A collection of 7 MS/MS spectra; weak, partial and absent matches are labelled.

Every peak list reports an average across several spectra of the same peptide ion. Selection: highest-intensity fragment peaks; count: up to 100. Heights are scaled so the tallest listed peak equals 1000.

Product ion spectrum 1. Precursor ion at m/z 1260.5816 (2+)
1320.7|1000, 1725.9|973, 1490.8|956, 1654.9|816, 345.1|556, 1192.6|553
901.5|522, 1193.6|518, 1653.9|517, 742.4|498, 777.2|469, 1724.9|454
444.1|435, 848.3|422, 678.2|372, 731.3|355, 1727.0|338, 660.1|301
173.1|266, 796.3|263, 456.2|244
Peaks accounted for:
345.1  y3
901.5  y9
1654.9  y15
1725.9  y16
456.2  y4-H2O
444.1  b5-H2O
678.2  b7-H2O
777.2  b8-H2O
848.3  b9-H2O
1727.0  y16 13C
Candidate sequences:
1. SGDSDM(+15.99)SVAYGIQEYASAVVQ(+0.98)AVR (confidence 50%)
2. SGDSDM(+15.99)SVAYGIQ(+0.98)EYASAVVQAVR (confidence 10%)

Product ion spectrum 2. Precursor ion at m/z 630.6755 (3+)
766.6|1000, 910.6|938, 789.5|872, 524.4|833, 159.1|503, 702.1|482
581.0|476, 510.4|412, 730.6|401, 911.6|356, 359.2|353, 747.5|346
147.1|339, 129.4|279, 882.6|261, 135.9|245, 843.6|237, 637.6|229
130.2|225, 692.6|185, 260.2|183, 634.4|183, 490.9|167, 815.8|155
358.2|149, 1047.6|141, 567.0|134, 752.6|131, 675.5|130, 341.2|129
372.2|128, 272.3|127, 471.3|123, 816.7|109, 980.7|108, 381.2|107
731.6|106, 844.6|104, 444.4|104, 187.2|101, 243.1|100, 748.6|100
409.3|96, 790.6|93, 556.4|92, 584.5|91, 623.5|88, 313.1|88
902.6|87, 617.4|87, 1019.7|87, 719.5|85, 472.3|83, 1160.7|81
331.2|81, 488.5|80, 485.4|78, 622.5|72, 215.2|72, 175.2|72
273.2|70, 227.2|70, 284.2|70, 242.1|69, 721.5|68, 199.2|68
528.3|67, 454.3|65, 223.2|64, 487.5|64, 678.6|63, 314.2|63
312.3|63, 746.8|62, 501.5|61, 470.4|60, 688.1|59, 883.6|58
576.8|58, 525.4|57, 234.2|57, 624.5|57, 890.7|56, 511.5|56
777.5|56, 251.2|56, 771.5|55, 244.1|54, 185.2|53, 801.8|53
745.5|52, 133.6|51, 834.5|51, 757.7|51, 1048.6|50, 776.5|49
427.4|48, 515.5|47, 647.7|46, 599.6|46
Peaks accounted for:
147.1  y1
260.2  y2
359.2  y3
488.5  y4
617.4  y5
730.6  y6
843.6  y7
980.7  y8
490.9  y8 2+
358.2  b3
487.5  b4
634.4  b5
747.5  b6
910.6  b7
1047.6  b8
524.4  b8 2+
1160.7  b9
581.0  b9 2+
637.6  b10 2+
702.1  b11 2+
766.6  b12 2+
471.3  y4-NH3
185.2  b2-NH3
341.2  b3-NH3 or y3-H2O
135.9  imm(Y)
731.6  y6 13C
748.6  b6 13C
844.6  y7 13C
911.6  b7 13C
1048.6  b8 13C
Candidate sequences:
1. SNREFLYHILEEVIK (confidence 99%)

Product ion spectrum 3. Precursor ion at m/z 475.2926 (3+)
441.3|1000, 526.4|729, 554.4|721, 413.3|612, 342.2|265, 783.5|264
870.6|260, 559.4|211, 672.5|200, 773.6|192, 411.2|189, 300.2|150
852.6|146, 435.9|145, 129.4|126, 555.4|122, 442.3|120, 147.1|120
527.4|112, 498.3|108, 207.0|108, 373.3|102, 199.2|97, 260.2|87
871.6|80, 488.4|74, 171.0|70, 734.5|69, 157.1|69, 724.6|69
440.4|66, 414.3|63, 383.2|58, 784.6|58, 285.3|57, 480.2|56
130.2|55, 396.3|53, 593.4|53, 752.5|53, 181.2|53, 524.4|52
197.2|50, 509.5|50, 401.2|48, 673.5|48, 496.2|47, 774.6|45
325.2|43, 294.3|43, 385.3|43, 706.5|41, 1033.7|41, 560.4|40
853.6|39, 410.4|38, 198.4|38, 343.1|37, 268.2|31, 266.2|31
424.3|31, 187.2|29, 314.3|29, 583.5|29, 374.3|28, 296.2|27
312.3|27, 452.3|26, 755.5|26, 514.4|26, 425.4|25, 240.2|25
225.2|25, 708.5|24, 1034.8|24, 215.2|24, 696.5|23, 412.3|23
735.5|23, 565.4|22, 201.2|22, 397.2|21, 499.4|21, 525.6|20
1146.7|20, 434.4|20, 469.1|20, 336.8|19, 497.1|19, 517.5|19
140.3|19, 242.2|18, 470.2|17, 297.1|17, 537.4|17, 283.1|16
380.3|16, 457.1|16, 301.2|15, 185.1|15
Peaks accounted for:
147.1  y1
260.2  y2
373.3  y3
488.4  y4
559.4  y5
672.5  y6
773.6  y7
870.6  y8
435.9  y8 2+
285.3  b2
342.2  b3
441.3  b4
554.4  b5
752.5  b7
526.4  b10 2+
268.2  b2-NH3
325.2  b3-NH3
734.5  b7-H2O
1146.7  b11-H2O
314.3  a3
413.3  a4
374.3  y3 13C
442.3  b4 13C
555.4  b5 13C
560.4  y5 13C
673.5  y6 13C
774.6  y7 13C
871.6  y8 13C
Candidate sequences:
1. RQGVIPTIADLLK (confidence 99%)

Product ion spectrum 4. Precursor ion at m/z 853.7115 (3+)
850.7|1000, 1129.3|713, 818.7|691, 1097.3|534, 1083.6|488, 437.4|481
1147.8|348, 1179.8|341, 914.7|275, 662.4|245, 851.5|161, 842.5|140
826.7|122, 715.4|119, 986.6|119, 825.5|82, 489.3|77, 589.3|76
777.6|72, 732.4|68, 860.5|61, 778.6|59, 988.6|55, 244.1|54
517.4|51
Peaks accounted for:
517.4  y4
437.4  y8 2+
986.6  y9
1083.6  y10
850.7  y15 2+
914.7  y16 2+
1129.3  y21 2+
1179.8  y22 2+
489.3  b5
732.4  b8
860.5  b9
715.4  b8-NH3
842.5  b9-H2O
Candidate sequences:
1. SNTGEGGEQPSRM(+15.99)EPLPDGSMNPR (confidence 90%)

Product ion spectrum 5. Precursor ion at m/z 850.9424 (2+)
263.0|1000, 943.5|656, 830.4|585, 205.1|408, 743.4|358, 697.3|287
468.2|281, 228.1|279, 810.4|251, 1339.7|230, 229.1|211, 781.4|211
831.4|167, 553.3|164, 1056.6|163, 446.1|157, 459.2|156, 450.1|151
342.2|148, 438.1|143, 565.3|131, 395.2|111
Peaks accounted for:
743.4  y7
830.4  y8
943.5  y9
1056.6  y10
1339.7  y13
831.4  y8 13C
Candidate sequences:
1. VDM(+15.99)GEPILSGLDIPTK (confidence 90%)

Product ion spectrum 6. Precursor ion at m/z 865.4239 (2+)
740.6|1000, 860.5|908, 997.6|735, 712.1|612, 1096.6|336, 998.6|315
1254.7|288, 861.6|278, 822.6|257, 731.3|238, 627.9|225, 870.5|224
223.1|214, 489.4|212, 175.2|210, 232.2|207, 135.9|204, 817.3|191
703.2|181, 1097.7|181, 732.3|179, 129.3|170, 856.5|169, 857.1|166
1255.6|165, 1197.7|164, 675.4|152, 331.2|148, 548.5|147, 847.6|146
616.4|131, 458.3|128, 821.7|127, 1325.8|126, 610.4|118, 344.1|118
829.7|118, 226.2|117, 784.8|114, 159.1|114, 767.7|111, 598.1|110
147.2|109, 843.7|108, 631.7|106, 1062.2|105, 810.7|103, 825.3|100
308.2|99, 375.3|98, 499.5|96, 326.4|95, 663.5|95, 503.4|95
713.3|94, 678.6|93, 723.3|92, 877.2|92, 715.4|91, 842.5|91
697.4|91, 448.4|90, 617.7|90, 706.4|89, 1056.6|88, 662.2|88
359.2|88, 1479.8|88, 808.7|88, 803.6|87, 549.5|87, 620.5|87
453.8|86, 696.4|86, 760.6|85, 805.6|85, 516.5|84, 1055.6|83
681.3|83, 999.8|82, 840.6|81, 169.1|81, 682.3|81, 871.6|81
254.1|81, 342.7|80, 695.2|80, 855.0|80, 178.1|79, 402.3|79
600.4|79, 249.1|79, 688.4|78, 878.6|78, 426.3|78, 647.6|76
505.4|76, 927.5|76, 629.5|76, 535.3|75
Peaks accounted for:
175.2  y1
232.2  y2
331.2  y3
402.3  y4
489.4  y5
675.4  y6
803.6  y7
860.5  y8
997.6  y9
499.5  y9 2+
1096.6  y10
1197.7  y11
1254.7  y12
627.9  y12 2+
1325.8  y13
663.5  y13 2+
712.1  y14 2+
1479.8  y15
740.6  y15 2+
308.2  b3
870.5  b9
927.5  b10
1055.6  b11
458.3  b5-H2O
616.4  b7-H2O
715.4  b8-H2O
223.1  a2
505.4  a6
856.5  parent-H2O 2+
159.1  imm(W)
861.6  y8 13C
871.6  b9 13C
998.6  y9 13C
1097.7  y10 13C
1255.6  y12 13C
Candidate sequences:
1. SYGPAGTVHGQWSAVGR (confidence 99%)

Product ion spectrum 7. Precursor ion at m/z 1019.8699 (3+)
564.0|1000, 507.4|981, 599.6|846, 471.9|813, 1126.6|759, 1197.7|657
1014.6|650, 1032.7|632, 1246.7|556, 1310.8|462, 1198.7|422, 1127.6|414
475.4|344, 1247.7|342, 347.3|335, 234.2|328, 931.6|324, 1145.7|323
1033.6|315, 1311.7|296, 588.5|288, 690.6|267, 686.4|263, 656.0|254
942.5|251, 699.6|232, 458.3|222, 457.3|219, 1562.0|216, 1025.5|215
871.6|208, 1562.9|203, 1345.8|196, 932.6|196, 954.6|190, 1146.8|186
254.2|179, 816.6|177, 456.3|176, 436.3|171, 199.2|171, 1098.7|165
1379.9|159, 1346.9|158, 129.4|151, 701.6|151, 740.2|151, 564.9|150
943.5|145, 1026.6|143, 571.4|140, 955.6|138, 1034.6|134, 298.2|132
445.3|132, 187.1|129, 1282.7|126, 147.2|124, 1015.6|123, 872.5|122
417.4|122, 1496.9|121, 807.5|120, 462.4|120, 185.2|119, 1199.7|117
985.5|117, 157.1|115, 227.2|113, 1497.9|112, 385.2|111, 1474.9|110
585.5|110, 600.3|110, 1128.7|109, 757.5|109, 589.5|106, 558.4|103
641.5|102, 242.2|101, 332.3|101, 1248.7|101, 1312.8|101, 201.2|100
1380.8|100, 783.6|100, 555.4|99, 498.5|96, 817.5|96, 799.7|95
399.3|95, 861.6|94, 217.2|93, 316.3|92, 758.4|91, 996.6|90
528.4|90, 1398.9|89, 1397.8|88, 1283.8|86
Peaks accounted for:
147.2  y1
234.2  y2
347.3  y3
475.4  y4
588.5  y5
701.6  y6
816.6  y7
931.6  y8
1032.7  y9
1145.7  y10
1246.7  y11
1345.8  y12
1474.9  y13
1562.0  y14
456.3  b4
686.4  b6
757.5  b7
871.6  b8
436.3  b8 2+
942.5  b9
471.9  b9 2+
507.4  b10 2+
1126.6  b11
564.0  b11 2+
1197.7  b12
599.6  b12 2+
1310.8  b13
656.0  b13 2+
1397.8  b14
699.6  b14 2+
1496.9  b15
217.2  y2-NH3
457.3  y4-H2O
458.3  y4-NH3
690.6  b14-H2O 2+
783.6  b16-H2O 2+
242.2  a2
1098.7  a11
1282.7  a13
571.4  b5 or y5-NH3
589.5  y5 13C
817.5  y7 13C
872.5  b8 13C
932.6  y8 13C
943.5  b9 13C
1033.6  y9 13C
1127.6  b11 13C
1146.8  y10 13C
1198.7  b12 13C
1247.7  y11 13C
1311.7  b13 13C
1346.9  y12 13C
1398.9  b14 13C
1497.9  b15 13C
1562.9  y14 13C
Candidate sequences:
1. RLADDDANAAIAISVSEVTLTDDILQLSK (confidence 99%)

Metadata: organism=Zea mays. Ions fragmented via HCD. Fragment masses are of low resolution, good to about 0.5 m/z.